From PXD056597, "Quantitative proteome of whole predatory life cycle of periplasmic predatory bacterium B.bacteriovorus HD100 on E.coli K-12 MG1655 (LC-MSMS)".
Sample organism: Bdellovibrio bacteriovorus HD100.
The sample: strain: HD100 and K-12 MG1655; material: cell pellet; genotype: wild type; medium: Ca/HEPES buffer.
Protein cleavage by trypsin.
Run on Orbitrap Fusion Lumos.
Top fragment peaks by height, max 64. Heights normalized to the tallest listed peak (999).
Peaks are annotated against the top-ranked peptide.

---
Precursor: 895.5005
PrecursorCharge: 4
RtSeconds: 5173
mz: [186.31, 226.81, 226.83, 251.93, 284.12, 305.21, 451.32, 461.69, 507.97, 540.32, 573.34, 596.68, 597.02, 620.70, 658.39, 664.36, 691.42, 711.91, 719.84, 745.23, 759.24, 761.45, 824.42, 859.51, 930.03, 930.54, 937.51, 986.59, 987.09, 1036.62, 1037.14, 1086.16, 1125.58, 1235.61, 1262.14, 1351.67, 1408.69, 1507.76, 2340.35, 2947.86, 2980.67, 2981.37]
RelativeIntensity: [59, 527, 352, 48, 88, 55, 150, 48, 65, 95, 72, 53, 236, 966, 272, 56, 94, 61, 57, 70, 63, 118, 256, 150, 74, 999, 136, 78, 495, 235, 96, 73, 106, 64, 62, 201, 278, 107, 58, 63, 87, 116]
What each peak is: 824.42 y7, 937.51 y8, 1125.58 y10, 1351.67 y12, 1408.69 y13, 1507.76 y14, 711.91 b7++, 761.45 b8++, 507.97 b8+++, 540.32 b9+++, 859.51 b10++, 573.34 b10+++, 597.02 b11+++, 930.54 b12++, 620.70 b12+++, 987.09 b13++, 658.39 b13+++, 1036.62 b14++, 691.42 b14+++, 1086.16 b15++, 284.12 int(GPE), 305.21 whole tag
Possible sequences:
#1 (tmtpro)-K(tmtpro)AAEREEVPVAAIVVGPEGMISYAINTR (0.90)
Mods: a TMTpro tag on the N-terminus and a TMTpro tag on K1
Calculated monoisotopic mass: 3577.9787 Da
Matched intensity: 70%
Cleavages seen: 13 of 27
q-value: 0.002
Protein's organism: Bdellovibrio bacteriovorus
Measured neutral mass: 3577.973 Da
Order not shown by the fragments: K1-E7, P17-E18, G19-M20, S22-R28